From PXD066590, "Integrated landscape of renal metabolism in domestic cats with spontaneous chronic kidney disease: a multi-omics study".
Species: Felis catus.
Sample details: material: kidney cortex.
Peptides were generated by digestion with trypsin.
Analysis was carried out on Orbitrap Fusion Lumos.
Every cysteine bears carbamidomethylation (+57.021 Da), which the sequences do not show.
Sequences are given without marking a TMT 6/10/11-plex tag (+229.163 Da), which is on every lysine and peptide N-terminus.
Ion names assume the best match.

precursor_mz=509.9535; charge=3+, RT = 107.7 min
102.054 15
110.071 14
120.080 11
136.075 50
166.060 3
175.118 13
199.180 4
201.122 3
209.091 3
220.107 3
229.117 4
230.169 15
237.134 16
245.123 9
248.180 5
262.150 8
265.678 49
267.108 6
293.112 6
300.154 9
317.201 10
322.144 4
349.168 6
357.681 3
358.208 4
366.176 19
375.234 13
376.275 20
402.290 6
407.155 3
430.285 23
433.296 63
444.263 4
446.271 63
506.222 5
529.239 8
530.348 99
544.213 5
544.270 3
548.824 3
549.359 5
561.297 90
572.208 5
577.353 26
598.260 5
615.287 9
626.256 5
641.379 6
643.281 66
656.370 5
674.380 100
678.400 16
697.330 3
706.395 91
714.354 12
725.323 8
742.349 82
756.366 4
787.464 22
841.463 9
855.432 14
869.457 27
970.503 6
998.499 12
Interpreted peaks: 376.275 y(1) +K, 433.296 y(2) +G, 530.348 y(3) +P, 265.678 y(3)^2, 317.201 b(1) +S, 430.285 b(2) +I, 577.353 b(3) +F, 706.395 b(4) +E, 869.457 b(5) +Y, 998.499 b(6) +E, 641.379 y(4)-H2O, 402.290 a(2), 549.359 a(3), 678.400 a(4), 841.463 a(5), 970.503 a(6), 293.112 int. EY, 102.054 Imm-E, 120.080 Imm-F, 136.075 Imm-Y, 230.169 intact tag
Likeliest peptide: SIFEYEPGK - near certain
Modifications: only the fixed ones; Chemical formula: C66[13C]8H112N12[15N]2O20; Monoisotopic mass: 1526.8386 Da; Error: +0.0 ppm; Matched intensity: 45%; Protein match: Sorbin and SH3 domain containing 2 (SORBS2, A0ABI7X4B2); Protein's organism: Felis catus; Observed mass: 1526.839 Da